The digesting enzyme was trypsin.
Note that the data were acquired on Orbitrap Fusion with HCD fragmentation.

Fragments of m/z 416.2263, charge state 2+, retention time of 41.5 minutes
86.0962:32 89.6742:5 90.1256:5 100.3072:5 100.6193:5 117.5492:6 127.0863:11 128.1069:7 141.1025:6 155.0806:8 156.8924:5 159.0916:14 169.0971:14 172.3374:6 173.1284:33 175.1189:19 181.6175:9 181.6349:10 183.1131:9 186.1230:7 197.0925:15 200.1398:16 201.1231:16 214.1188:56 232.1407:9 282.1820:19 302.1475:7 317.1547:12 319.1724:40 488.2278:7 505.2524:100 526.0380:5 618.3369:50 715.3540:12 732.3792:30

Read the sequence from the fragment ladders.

The precursor sits at m/z 416.2263 with charge 2+, so the neutral mass is 830.438 Da.

y ions, from the C-terminus, starting at water plus a proton (19.018):
y1 175.1189: +156.1011 = R
y2 232.1407: +57.0218 = G
y3 319.1724: +87.0317 = S
y4 505.2524: +186.0800 = W
y5 618.3369: +113.0845 = L/I
y6 732.3792: +114.0423 = N
What remains between the final y ion and the whole peptide (MH+)? 99.07 = V

Peptide matched to the spectrum: VNIWSGR, computed mass 830.440 Da. The steps do not tell L from I, so the letters chosen there are not shown by the ladders.

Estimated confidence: very high, 99%
Explained peaks: 86.0962 is immonium L/I | 159.0916 is immonium W | 175.1189 is y1 | 186.1230 is a2 | 197.0925 is b2-NH3 | 214.1188 is b2 | 232.1407 is y2 | 302.1475 is y3-NH3 | 319.1724 is y3 | 488.2278 is y4-NH3 | 505.2524 is y4 | 618.3369 is y5 | 715.3540 is y6-NH3 | 732.3792 is y6